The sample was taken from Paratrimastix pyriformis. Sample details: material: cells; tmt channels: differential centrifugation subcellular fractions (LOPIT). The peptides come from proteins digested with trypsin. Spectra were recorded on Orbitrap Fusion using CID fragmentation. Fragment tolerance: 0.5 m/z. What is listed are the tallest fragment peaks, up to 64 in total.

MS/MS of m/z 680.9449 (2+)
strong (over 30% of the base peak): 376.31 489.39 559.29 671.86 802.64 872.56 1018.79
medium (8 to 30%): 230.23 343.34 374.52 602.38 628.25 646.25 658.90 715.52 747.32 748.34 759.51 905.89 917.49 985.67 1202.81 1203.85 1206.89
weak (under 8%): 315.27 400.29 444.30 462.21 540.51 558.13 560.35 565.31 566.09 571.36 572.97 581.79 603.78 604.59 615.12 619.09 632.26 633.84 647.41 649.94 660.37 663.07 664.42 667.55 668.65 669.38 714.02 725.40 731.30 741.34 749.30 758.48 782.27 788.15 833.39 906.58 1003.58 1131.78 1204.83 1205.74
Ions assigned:
mz,ion
315.27,a1
343.34,b1
376.31,y1
444.30,b2
489.39,y2
559.29,b3
560.35,b3 isotope
602.38,y3
628.25,b4-18
646.25,b4
647.41,b4 isotope
671.86,precursor-18(2+)
715.52,y4
759.51,b5
802.64,y5
872.56,b6
917.49,y6
985.67,b7
1018.79,y7
Peptide call: (+229.16)-LTDSLLIK(+229.16)
Confidence in the match: very strong
Elemental formula: C57[13C]8H115N11[15N]2O17
Monoisotopic mass: 1359.8743 Da
Share of listed intensity explained: 65%
Bond coverage: 7 of 7
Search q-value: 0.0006
From protein: F-box domain-containing protein (PAPYR_2939, A0ABQ8URL0)
Position in protein: 74-81
Measured neutral mass: 1359.875 Da
Residues whose order the peaks leave open: none